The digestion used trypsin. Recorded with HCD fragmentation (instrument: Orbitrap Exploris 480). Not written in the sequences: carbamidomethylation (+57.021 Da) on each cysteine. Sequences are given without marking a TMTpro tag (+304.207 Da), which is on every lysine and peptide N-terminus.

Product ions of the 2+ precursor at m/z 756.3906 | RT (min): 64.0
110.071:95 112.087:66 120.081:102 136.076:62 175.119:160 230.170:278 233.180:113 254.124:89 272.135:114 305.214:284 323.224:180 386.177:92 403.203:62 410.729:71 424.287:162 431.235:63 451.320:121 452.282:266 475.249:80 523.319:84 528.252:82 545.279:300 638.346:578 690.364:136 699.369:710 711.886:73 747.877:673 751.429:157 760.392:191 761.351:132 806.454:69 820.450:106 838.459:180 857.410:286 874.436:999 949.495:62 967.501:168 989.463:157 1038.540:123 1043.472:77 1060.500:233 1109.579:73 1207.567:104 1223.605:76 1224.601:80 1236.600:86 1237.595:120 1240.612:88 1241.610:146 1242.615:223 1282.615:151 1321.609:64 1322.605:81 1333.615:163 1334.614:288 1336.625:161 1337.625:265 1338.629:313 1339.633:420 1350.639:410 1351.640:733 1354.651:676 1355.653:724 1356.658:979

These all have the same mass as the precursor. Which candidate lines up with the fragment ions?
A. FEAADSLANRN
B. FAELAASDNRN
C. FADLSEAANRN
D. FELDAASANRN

The answer is C. The b and y ions that match come to 7 for A, 8 for B, 15 for C and 7 for D.

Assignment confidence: 99%
Peak identities:
403.20 y3
545.28 y5
761.35 y7
874.44 y8
989.46 y9
1060.50 y10
452.28 b1
523.32 b2
638.35 b3
751.43 b4
838.46 b5
967.50 b6
1038.54 b7
1109.58 b8
690.36 b10++
272.14 y2-NH3
386.18 y3-NH3
528.25 y5-NH3
857.41 y8-NH3
1043.47 y10-NH3
820.45 b5-H2O
949.50 b6-H2O
424.29 a1
747.88 precursor-NH3++
112.09 R-NH3 immonium
120.08 F immonium
305.21 intact tag